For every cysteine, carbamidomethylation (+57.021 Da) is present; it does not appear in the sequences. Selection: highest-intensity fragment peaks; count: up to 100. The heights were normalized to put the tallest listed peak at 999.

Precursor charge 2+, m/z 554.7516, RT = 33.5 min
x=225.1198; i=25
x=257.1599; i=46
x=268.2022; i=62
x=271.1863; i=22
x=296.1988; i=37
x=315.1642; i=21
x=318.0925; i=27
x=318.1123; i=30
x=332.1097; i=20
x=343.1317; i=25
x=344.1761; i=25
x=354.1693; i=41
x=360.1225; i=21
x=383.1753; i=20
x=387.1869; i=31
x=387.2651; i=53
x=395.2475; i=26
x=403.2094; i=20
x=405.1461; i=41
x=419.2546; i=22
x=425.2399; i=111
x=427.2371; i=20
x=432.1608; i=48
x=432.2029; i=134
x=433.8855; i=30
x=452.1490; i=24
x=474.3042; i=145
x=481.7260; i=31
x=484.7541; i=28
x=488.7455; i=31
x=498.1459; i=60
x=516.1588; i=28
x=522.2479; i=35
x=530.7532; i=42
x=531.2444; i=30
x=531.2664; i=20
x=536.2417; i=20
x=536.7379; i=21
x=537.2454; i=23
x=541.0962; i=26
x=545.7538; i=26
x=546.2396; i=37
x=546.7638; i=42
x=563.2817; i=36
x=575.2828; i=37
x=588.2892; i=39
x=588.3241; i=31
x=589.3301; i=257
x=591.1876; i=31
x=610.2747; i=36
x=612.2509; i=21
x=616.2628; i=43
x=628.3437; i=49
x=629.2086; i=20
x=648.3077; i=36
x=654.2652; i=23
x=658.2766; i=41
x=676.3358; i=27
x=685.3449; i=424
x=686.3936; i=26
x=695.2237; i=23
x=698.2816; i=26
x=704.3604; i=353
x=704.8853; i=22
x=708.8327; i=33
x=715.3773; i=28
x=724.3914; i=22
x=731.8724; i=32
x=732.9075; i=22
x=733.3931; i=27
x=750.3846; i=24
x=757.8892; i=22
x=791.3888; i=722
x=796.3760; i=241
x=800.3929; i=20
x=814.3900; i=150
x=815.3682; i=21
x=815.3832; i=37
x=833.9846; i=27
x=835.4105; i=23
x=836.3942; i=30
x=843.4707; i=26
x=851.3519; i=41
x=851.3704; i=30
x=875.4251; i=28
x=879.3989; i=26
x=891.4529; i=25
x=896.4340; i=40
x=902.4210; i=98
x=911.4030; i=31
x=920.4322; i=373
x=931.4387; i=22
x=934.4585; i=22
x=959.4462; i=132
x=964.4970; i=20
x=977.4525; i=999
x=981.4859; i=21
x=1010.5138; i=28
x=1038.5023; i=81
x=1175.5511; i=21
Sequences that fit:
1. MGESDDSLVR | 50%
2. MGESDDSIVR | 50%
Mass alone cannot separate the I and L versions.
Precursor neutral mass: 1107.489 Da
Assigned peaks, taking the likeliest candidate:
y4: 474.3042
y5: 589.3301
y6: 704.3604
y7: 791.3888
y8: 920.4322
y9: 977.4525
b3: 318.1123
b4: 405.1461
y2-17: 257.1599
y8-18: 902.4210
y9-18: 959.4462
precursor-17(2+): 546.2396
internal-SDD: 318.0925
internal-ESD: 332.1097

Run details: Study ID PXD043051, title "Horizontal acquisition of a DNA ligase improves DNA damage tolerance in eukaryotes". Organism(s): Adineta vaga. Conditions of this sample: material: whole animal soluble protein extract. Protein digestion was performed with trypsin. Run on timsTOF Pro.